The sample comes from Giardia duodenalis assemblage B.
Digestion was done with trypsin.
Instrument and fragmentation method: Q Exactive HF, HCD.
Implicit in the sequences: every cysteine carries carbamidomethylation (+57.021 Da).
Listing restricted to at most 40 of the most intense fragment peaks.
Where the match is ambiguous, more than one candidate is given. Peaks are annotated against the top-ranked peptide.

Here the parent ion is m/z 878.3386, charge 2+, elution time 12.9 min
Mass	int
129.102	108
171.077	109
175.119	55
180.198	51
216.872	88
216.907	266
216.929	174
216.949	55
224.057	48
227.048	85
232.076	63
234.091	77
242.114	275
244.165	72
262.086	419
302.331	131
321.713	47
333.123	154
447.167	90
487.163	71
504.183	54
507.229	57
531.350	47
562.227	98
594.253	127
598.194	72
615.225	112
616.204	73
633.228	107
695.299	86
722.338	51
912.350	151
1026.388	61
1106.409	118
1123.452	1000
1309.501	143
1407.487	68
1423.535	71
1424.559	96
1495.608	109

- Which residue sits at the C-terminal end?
  Lysine, symbol K.

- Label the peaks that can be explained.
  129.102 [y1-H2O]; 232.076 [int(CA)]; 234.091 [a2]; 262.086 [b2]; 333.123 [b3]; 447.167 [b4]; 487.163 [b5-NH3]; 504.183 [b5]; 507.229 [y4]; 562.227 [y10++]; 594.253 [y5]; 615.225 [b6-H2O]; 616.204 [b6-NH3]; 633.228 [b6]; 695.299 [y6]; 912.350 [y8]; 1026.388 [y9]; 1106.409 [y10-NH3]; 1123.452 [y10]; 1309.501 [y12]; 1423.535 [y13]

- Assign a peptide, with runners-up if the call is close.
  TCANGEPNGCTSCEAK (prob. 99%)

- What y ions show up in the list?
  y4, y5, y6, y8, y9, y10, y12 and y13.